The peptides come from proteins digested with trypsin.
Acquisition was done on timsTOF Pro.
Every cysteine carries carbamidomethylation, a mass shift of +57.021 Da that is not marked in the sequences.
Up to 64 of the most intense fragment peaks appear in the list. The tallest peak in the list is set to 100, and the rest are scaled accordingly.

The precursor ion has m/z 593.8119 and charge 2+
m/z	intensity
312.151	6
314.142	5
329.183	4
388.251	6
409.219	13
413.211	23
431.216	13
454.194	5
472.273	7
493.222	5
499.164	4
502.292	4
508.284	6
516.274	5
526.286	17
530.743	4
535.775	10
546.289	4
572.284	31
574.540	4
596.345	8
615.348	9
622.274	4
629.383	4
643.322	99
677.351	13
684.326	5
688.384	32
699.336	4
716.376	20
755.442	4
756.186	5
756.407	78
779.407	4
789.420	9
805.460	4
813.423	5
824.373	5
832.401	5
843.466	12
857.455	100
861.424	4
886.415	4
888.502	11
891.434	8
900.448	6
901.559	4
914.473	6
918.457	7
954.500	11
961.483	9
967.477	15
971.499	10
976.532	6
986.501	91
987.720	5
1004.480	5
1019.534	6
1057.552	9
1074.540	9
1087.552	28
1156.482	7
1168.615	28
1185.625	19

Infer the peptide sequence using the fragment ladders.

Converting the precursor at m/z 593.8119 (2+) to neutral mass gives 1185.609 Da.

The y-ion series, read from the C-terminus, with a start of 19.018 (water plus a proton):
y(n) 409.219: +390.201 = a gap of unknown composition
y(n) 572.284: +163.065 = Y
y(n) 643.322: +71.038 = A
y(n) 756.407: +113.085 = L/I
y(n) 857.455: +101.048 = T
y(n) 986.501: +129.046 = possibly E
y(n) 1087.552: +101.051 = T
Subtracting the last y ion from MH+: 99.06 = V

Putting the steps together: VT<129.046>TLAY<390.201>. This is not a full sequence. L = Leu or Ile.

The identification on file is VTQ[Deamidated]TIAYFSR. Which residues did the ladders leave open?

The gap of 129.046 is Q[Deamidated], calculated 129.043.
The gap of 390.201 is FSR, calculated 390.202.
Whole peptide: calculated 1185.603 Da, measured 1185.609.

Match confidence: high
Peak identities:
y7+	857.455
y5+	643.322
y8+	986.501
y6+	756.407
y4+	572.284
y9+	1087.552
b5-H2O+	526.286
y3+	409.219
b4+	431.216